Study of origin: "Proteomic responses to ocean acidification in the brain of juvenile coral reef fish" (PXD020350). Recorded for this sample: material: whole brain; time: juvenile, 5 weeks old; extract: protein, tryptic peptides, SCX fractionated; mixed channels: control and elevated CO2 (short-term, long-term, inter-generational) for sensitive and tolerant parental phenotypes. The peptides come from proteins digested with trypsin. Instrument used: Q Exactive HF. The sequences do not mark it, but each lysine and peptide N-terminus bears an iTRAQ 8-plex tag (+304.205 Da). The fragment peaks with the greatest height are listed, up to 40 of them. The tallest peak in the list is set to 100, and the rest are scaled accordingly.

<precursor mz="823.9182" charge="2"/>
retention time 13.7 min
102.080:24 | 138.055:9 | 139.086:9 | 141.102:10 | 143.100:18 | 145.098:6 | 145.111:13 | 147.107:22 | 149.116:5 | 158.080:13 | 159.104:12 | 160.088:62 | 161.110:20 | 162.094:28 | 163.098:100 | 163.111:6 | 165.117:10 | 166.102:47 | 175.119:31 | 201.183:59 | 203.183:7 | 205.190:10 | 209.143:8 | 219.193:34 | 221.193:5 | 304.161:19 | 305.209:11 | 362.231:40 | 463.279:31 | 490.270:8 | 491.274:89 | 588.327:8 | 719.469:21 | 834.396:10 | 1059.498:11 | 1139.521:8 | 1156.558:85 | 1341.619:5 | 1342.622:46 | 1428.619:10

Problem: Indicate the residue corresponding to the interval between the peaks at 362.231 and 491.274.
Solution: The spacing of 129.043 matches glutamate (E), whose residue mass is 129.043.

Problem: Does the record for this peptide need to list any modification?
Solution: The answer is no.

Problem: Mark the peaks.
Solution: 175.119 (y1+); 304.161 (y2+); 834.396 (y7+); 1059.498 (y9+); 1156.558 (y10+); 362.231 (b1+); 491.274 (b2+); 588.327 (b3+); 1139.521 (y10-NH3+); 463.279 (a2+); 305.209 (cleaved tag)

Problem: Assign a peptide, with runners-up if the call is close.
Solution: GEPPQLSNSEER
How sure: almost certain

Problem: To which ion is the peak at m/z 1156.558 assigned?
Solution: The identity of the m/z 1156.558 peak is y10+: the last 10 residues (PPQLSNSEER), charge 1+.

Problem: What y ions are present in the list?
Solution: y1, y2, y7, y9 and y10.

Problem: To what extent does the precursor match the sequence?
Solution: From the calculated m/z, 823.9180, an error of +0.3 ppm follows.

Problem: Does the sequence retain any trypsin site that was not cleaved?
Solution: Missed cleavages: none.